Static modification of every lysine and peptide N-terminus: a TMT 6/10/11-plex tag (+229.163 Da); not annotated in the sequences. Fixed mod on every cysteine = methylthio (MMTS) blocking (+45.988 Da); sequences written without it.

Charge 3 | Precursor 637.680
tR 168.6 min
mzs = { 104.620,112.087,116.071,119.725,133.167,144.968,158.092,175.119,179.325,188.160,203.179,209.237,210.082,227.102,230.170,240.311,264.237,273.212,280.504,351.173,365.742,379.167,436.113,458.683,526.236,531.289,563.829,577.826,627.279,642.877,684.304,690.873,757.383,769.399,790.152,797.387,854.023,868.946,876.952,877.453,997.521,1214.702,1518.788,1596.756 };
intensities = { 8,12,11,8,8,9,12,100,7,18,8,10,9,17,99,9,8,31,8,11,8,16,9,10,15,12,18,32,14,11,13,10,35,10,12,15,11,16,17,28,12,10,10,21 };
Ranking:
* CFTGLKPEQVER [firm]
Elemental formula: C78[13C]8H141N19[15N]2O23S2
Ions assigned: y1 at 175.119; whole tag at 230.170; y6 at 757.383; b6^2 at 577.826; internal-PE at 227.102; b1 at 379.167; b5 at 797.387; b2 at 526.236; b3 at 627.279; b4 at 684.304; y1-NH3 at 158.092; y4 at 531.289; imm. R-NH3 at 112.087; y9^2 at 642.877; a1 at 351.173; b8^2 at 690.873

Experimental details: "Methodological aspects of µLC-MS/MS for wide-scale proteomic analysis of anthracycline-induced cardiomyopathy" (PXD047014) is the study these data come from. The material is from Oryctolagus cuniculus. Recorded for this sample: strain: New Zealand White; material: left ventricular myocardium; tmt channels: daunorubicin-treated and saline control, 3 animals each. Cleaved with trypsin. The fragmentation method was HCD, and the measurements were made on Q Exactive.